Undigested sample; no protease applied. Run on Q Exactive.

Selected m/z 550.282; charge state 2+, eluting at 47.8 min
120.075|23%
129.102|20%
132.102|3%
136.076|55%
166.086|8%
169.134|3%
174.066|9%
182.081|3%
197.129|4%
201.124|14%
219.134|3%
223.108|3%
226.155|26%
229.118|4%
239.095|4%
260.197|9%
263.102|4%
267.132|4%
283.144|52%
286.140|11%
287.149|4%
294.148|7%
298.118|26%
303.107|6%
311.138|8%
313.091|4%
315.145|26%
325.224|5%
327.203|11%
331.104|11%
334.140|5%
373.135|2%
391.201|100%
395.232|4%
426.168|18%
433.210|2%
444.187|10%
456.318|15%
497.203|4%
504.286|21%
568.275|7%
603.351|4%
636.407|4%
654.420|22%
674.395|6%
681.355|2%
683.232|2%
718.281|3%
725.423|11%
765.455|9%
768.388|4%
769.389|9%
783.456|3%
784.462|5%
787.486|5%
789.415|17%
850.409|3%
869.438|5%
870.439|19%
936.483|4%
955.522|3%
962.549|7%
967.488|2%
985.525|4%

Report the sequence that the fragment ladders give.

Converting the precursor at m/z 550.282 (2+) to neutral mass gives 1098.549 Da.

y ladder, read from the C-terminal end, beginning with water plus a proton (19.018):
y2 294.148: +275.130 = a gap, perhaps F + Q, or K + M(+15.99)
y3 391.201: +97.053 = P
y4 504.286: +113.085 = L/I
y5 603.351: +99.065 = V
y6 674.395: +71.044 = A
y7 789.415: +115.020 = D
y8 936.483: +147.068 = F
The whole peptide (MH+) lies 163.07 above the last y ion, matching Y

Here is the b series, read from the N-terminus and starting from a proton (1.007):
b2 311.138: +310.131 = a gap, perhaps F + Y
b3 426.168: +115.030 = D
b4 497.203: +71.035 = A

That gives YFDAVLP<gap 275.130>; these steps do not settle the rest. Mass does not tell L from I, so L stands for either.

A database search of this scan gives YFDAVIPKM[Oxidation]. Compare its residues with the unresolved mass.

275.130: KM[Oxidation], 275.130 by calculation
Total: 1098.542 Da calculated, 1098.549 Da from the precursor.

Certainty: 99%
Matched peaks: {"imm(Y)": 136.076, "internal PK": 226.155, "internal FD": 263.102, "a2": 283.144, "internal DAV": 286.140, "y2": 294.148, "b2": 311.138, "y3-CH4SO": 327.203, "internal FDA": 334.140, "y3": 391.201, "b3": 426.168, "internal FDAV": 433.210, "b4": 497.203, "y4": 504.286, "y5": 603.351, "y6": 674.395, "y7-CH4SO": 725.423, "y7": 789.415, "y8": 936.483}